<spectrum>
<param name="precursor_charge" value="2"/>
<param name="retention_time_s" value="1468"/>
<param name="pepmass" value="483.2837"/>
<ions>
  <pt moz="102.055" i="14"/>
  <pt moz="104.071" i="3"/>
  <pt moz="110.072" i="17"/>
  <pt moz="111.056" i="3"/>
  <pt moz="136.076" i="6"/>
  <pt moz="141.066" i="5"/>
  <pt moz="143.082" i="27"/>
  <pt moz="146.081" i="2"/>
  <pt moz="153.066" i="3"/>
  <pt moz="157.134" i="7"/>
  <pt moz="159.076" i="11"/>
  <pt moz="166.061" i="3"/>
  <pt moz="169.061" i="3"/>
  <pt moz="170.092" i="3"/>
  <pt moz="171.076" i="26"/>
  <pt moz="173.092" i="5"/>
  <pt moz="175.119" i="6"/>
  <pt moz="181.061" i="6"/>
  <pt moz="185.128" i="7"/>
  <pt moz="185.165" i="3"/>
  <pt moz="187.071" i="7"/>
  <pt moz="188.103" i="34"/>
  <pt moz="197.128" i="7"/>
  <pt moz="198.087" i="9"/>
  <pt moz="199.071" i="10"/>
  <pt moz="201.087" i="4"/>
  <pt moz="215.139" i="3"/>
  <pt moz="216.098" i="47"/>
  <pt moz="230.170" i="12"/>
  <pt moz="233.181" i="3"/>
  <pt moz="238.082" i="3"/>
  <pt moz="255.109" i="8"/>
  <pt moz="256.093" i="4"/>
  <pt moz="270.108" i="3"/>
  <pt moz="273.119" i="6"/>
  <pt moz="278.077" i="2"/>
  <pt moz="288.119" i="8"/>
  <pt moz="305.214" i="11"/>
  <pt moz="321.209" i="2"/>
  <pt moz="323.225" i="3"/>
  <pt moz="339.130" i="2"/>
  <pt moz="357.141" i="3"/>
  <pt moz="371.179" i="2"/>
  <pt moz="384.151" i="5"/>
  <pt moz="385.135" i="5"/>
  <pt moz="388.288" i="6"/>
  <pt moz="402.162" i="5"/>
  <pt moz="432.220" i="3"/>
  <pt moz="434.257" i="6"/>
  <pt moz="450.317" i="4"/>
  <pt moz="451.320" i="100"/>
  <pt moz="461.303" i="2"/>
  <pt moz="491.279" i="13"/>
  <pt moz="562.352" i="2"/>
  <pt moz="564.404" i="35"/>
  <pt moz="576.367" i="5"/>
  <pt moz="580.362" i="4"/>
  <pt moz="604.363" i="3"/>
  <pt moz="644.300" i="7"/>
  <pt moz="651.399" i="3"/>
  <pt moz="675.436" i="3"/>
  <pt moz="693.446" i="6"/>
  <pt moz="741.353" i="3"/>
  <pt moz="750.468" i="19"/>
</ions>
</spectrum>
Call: ASGGEIK(+304.21) (prob. 0.98)
Modified residues: a TMTpro tag on K7; Precursor error: +1.5 ppm; From protein: LIM domain and actin-binding protein 1 (LIMA1, Q9UHB6); Species: Homo sapiens
Matched peaks: {"y1": 451.32, "y2": 564.40, "y3": 693.45, "y4": 750.47, "b2": 159.08, "b3": 216.10, "b4": 273.12, "b5": 402.16, "y3-H2O": 675.44, "b2-H2O": 141.07, "b3-H2O": 198.09, "b4-H2O": 255.11, "b5-H2O": 384.15, "a3": 188.10, "int(GE-H2O)": 169.06, "int(GE)": 187.07, "imm. E": 102.06, "intact tag": 305.21}

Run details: The sample was obtained from Homo sapiens. Time-resolved IMPRINTS-CETSA (thermal shift proteomics) study of PC3 prostate cancer cells treated with 1 mM gemfibrozil, to find proteins whose thermal stability changes over time after treatment. DMSO control and four treatment times (30 min, 2 h, 6 h, 12 h) in three biological replicates were TMT16-multiplexed per heating temperature and fractionated before LC-MS. Recorded for this sample: strain: PC3; fraction: 18. The digestion used trypsin. Run on Q Exactive, fragmented with HCD.